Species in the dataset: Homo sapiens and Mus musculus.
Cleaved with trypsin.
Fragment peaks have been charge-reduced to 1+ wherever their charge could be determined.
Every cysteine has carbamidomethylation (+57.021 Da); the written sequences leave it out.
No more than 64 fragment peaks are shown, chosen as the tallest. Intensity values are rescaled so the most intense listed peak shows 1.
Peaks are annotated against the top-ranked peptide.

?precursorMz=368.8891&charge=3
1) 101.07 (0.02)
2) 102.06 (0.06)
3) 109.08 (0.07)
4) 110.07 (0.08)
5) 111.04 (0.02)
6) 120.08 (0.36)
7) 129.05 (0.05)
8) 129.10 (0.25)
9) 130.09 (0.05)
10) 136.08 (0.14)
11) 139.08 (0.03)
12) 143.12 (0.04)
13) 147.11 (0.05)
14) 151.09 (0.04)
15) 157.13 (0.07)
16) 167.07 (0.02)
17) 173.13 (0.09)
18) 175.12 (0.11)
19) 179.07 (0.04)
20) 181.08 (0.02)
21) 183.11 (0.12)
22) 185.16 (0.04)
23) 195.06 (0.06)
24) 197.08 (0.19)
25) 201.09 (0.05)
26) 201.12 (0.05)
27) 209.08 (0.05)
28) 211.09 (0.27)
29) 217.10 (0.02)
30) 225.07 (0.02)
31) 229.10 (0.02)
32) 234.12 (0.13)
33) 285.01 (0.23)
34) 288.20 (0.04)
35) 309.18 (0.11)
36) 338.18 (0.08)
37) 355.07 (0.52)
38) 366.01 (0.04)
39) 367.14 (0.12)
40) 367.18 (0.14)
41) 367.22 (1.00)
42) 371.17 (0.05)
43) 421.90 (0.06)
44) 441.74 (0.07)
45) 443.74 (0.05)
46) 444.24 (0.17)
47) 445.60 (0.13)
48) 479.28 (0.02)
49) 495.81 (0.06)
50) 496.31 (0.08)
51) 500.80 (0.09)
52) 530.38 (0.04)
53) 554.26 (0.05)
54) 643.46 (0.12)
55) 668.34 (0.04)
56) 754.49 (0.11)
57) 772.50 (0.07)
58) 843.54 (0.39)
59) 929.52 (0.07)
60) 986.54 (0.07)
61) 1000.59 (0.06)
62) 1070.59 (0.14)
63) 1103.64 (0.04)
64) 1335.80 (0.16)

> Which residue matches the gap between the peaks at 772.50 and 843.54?
Observed difference: 71.04. Matching residue: alanine (A). Residue mass: 71.04.

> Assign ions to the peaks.
175.12 y1, 530.38 y4, 643.46 y5, 772.50 y6, 843.54 y7, 495.81 y8^2+, 754.49 y6-H2O, 234.12 a2, 102.06 Imm-E, 120.08 Imm-F, 496.31 y8^2+ isotope

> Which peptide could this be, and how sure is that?
* NFAELKVKR - 99%

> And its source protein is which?
Large ribosomal subunit protein uL30 (Rpl7, P14148, Mus musculus), residues 46 to 54.

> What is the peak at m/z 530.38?
m/z 530.38 is y4: the last 4 residues (KVKR), charge 1+.

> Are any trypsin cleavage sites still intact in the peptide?
Yes, 2; the enzyme did not cut after K6 and K8.